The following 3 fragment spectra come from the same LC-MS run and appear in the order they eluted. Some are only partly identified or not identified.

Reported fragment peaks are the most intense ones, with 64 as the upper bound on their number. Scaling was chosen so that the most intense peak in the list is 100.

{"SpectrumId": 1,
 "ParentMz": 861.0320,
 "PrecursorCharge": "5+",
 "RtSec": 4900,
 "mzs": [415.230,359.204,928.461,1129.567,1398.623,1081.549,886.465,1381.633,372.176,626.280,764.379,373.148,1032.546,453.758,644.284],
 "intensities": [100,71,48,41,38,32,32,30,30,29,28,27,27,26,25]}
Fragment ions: none made
Putative peptide: unknown

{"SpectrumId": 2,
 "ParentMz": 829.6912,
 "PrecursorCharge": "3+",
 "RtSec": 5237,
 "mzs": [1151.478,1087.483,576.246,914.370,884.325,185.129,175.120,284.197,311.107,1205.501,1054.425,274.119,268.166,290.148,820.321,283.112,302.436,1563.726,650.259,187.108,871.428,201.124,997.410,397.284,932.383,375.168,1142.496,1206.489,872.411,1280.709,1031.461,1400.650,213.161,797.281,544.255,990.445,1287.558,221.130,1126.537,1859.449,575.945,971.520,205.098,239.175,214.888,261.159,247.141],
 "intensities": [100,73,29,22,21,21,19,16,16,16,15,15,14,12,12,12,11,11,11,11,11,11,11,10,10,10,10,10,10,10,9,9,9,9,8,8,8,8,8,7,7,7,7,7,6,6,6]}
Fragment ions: y1 = 175.120, y2 = 290.148, y5 = 650.259, y7 = 884.325, y8 = 997.410, y9 = 1054.425, y10 = 1151.478, y10²⁺ = 576.246, b2 = 311.107, b8 = 932.383, y7-CH4SO = 820.321, y10-CH4SO = 1087.483, b8-H2O = 914.370, b11-H2O = 1205.501, b11-NH3 = 1206.489, a2 = 283.112, int. SV = 187.108, int. SL = 201.124, int. FG = 205.098, int. LPG = 268.166
Putative peptide: M(+15.99)YSVNGYTFGSLPGLSM(+15.99)C(+57.02)AEDR
ID confidence: 90%
Runners-up: none in contention
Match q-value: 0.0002
Stretches of unproven order: M1-Y2, S3-T8, F9-L12, S16-M17, C18-E20

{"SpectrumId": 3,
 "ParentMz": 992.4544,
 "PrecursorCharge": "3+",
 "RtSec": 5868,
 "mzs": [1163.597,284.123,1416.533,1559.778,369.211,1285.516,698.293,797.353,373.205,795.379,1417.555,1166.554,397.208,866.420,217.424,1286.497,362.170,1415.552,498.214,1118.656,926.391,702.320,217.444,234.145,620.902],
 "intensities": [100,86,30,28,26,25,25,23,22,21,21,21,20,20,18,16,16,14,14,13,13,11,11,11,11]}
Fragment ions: none made
Putative peptide: none found

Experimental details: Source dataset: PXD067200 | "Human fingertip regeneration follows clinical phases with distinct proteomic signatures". The biological material was derived from Homo sapiens. Wound fluid proteins separated by gel; gel regions excised, reduced, alkylated, in-gel trypsin digested; retention time peptide standards spiked; nano-LC with trap column, 90 min gradient; Q Exactive HF data-dependent acquisition, label-free. Sample details: material: wound fluid; clinical group: fingertip amputation wound; treatment: silicone finger cap. Enzyme used for proteolysis: trypsin. For these measurements the instrument was Q Exactive HF.